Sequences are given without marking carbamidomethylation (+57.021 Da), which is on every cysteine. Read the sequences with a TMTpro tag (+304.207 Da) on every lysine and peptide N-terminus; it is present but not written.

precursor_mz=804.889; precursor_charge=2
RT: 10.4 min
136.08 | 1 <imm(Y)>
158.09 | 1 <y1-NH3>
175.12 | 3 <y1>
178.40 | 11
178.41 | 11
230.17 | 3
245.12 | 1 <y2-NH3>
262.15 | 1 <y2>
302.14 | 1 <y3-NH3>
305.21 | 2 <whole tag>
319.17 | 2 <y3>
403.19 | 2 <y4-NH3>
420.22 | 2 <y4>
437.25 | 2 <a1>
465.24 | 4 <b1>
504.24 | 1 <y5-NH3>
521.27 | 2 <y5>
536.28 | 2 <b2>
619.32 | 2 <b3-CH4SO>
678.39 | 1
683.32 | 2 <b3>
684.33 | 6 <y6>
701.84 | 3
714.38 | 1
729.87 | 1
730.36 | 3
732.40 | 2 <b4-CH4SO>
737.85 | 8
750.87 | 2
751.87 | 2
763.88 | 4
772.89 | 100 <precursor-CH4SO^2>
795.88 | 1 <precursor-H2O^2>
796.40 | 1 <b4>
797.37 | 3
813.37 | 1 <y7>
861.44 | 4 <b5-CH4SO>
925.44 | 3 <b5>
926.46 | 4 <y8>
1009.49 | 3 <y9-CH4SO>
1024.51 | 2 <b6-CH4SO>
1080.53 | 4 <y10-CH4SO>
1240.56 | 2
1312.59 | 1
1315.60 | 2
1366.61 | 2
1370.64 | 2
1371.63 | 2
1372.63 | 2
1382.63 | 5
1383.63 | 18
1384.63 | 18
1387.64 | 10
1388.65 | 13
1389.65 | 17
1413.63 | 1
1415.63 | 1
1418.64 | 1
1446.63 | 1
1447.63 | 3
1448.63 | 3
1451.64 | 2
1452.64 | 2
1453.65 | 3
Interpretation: CAM(+15.99)LEYTTGSR
Posterior probability: 90%
Runners-up: none
PTMs: oxidation on M3
Bonds covered: 10 of 10
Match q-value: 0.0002
Protein: General transcription factor 3C polypeptide 1 (GTF3C1, Q12789)
Taxon: Homo sapiens
Neutral mass: 1607.763 Da

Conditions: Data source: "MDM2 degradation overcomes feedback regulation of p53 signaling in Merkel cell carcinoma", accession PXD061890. The analysed material came from Homo sapiens. Digestion protease: trypsin. The peptide ions were fragmented by HCD; the mass spectrometer was Orbitrap Fusion Lumos.